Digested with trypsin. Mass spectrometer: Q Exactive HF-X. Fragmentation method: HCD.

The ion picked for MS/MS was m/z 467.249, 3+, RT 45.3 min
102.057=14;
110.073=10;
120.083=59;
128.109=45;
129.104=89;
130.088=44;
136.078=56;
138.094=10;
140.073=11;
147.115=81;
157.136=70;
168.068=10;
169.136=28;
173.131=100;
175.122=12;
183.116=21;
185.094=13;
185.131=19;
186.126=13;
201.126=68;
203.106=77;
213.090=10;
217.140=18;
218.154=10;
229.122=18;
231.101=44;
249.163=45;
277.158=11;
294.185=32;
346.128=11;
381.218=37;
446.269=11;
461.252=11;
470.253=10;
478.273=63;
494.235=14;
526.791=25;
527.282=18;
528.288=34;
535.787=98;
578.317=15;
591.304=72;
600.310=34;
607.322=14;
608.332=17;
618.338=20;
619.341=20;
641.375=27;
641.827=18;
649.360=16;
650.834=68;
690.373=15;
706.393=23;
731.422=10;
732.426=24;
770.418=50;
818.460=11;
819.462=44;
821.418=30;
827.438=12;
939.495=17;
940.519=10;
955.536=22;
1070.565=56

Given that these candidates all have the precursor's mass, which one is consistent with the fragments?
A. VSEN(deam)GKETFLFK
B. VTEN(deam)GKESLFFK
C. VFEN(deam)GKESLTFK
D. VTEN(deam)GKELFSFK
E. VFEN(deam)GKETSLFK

D, peptide VTEN(deam)GKELFSFK.

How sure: secure
Matched peaks: 102.06 [imm. E], 120.08 [imm. F], 129.10 [y1-H2O+], 130.09 [y1-NH3+], 147.12 [y1+], 173.13 [a2+], 183.12 [b2-H2O+], 186.13 [int. GK], 201.13 [b2+], 203.11 [int. TE-CO], 213.09 [int. TE-H2O], 231.10 [int. TE], 277.16 [y2-NH3+], 294.19 [y2+], 346.13 [int. TEN(deam)], 381.22 [y3+], 478.27 [y8++], 528.29 [y4+], 535.79 [y9++], 591.30 [y10-H2O++], 600.31 [y10++], 641.38 [y5+], 641.83 [y11-H2O++], 650.83 [y11++], 770.42 [y6+], 955.54 [y8+], 1070.57 [y9+]